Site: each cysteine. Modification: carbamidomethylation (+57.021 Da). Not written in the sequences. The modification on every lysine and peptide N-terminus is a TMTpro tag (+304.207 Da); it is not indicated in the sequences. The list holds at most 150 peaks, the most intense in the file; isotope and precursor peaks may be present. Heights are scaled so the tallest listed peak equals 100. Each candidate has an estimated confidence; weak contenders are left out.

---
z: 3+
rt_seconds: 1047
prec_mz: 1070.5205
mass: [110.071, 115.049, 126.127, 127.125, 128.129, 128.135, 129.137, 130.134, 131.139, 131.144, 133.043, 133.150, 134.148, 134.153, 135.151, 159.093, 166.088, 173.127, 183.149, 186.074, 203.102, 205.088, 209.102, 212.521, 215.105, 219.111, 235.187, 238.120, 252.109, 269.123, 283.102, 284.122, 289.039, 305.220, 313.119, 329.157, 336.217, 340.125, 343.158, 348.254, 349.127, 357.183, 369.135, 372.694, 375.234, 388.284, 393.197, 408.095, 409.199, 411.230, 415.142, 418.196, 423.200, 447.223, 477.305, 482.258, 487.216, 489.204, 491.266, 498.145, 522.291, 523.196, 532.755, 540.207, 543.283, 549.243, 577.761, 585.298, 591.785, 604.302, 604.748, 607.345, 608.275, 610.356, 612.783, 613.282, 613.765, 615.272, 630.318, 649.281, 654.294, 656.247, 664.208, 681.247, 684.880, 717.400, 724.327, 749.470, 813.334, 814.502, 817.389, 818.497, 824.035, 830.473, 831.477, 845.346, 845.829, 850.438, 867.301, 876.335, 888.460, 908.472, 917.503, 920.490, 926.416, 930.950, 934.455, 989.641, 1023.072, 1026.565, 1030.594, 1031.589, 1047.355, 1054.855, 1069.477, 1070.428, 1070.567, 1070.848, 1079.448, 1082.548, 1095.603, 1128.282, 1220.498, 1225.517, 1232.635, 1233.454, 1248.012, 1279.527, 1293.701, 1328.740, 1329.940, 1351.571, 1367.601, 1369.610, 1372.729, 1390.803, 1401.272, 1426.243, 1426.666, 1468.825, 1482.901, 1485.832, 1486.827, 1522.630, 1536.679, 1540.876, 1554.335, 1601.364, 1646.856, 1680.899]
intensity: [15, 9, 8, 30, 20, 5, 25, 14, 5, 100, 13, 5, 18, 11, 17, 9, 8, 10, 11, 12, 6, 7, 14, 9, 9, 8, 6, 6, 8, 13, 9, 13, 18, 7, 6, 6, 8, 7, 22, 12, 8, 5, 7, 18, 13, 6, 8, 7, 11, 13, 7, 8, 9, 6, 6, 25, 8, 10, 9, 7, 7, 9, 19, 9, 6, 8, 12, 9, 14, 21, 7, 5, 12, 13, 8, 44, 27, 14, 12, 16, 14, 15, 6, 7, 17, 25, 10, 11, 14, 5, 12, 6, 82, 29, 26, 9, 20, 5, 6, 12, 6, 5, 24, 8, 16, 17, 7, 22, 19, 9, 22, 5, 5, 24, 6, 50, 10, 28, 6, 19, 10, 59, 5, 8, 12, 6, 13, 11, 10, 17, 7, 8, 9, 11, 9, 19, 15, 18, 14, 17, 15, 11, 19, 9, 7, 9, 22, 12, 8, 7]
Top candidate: ATECCGNQAAGNDALQDVLSLLNDLSR
Conf.: 0.90
Formula: C124[13C]7H218N38[15N]2O49S2
Calculated monoisotopic mass: 3208.5413 Da
Organism: Homo sapiens
Observed mass: 3208.540 Da
Order not fixed by the main ion series: A1-T2, E3-C5, G6-Q8, G11-A14, Q16-V18, N23-D24, L25-R27
Interpreted peaks: 375.234 [y3]; 604.302 [y5]; 717.400 [y6]; 830.473 [y7]; 917.503 [y8]; 1030.594 [y9]; 1372.729 [y12]; 1485.832 [y13]; 477.305 [b2]; 926.416 [b5]; 1225.517 [b8]; 1367.601 [b10]; 1468.825 [y13-NH3]; 1079.448 [b7-H2O]; 1279.527 [b9-NH3]; 348.254 [a1]; 133.043 [C(cam) immonium]; 126.127 [tag reporter]; 127.125 [tag reporter]; 128.129 [tag reporter]; 128.135 [tag reporter]; 129.137 [tag reporter]; 130.134 [tag reporter]; 131.139 [tag reporter]; 131.144 [tag reporter]; 133.150 [tag reporter]; 134.148 [tag reporter]; 134.153 [tag reporter]; 135.151 [tag reporter]; 831.477 [y7 M+1]; 1031.589 [y9 M+1]; 1486.827 [y13 M+1]

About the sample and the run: Species sampled: Homo sapiens. Experimental condition: run type: fraction series; material: spinal cord tissue; extract: high-pH reversed-phase peptide fraction; fraction: 87. The digestion used trypsin. The instrument in this experiment was Orbitrap Astral; ions were fragmented by HCD.